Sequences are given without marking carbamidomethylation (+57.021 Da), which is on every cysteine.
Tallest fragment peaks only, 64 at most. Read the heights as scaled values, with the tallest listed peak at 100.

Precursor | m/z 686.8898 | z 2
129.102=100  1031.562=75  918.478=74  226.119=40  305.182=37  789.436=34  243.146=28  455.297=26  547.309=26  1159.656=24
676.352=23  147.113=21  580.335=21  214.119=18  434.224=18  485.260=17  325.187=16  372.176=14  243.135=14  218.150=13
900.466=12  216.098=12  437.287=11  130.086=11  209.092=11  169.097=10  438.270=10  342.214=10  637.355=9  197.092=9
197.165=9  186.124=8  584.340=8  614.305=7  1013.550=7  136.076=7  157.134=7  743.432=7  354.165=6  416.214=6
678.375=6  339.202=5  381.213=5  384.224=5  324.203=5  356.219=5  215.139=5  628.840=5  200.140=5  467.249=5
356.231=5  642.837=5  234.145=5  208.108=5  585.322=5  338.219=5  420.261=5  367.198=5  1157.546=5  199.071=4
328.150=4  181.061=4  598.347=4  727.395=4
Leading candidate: VNKLELELESAK, probability 99%
PTMs: none; Elemental formula: C60H105N15O21; Cleavages seen: 11 of 11; Protein's organism: Homo sapiens; Order not fixed by the main ion series: none
What each peak is:
| m/z | ion |
|---|---|
| 129.10 | y1-H2O |
| 130.09 | y1-NH3 |
| 147.11 | y1 |
| 186.12 | a2 |
| 197.09 | b2-NH3 |
| 200.14 | y2-H2O |
| 214.12 | b2 |
| 215.14 | LE-CO internal |
| 218.15 | y2 |
| 243.14 | LE internal |
| 243.15 | NK internal |
| 305.18 | y3 |
| 324.20 | b3-H2O |
| 325.19 | b3-NH3 |
| 342.21 | b3 |
| 354.17 | ELE-H2O internal |
| 356.22 | LEL internal |
| 356.23 | NKL internal |
| 372.18 | ELE internal |
| 416.21 | y4-H2O |
| 434.22 | y4 |
| 437.29 | b4-H2O |
| 438.27 | b4-NH3 |
| 455.30 | b4 |
| 485.26 | LELE internal |
| 547.31 | y5 |
| 580.34 | y10++ |
| 584.34 | b5 |
| 628.84 | y11-NH3++ |
| 637.36 | y11++ |
| 676.35 | y6 |
| 678.38 | precursor-NH3++ |
| 789.44 | y7 |
| 900.47 | y8-H2O |
| 918.48 | y8 |
| 1013.55 | y9-H2O |
| 1031.56 | y9 |
| 1159.66 | y10 |

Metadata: Origin (species): Homo sapiens. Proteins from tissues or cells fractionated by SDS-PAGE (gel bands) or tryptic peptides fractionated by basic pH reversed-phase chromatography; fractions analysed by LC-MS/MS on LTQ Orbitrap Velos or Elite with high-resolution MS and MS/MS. Sample details: clinical group: histologically normal; time: adult; material: testis; extract: basic reversed-phase peptide fractionation; method: basic reversed-phase fractionation, LTQ Orbitrap Elite; fraction: 03. Digestion protease: trypsin. Fragmented using HCD.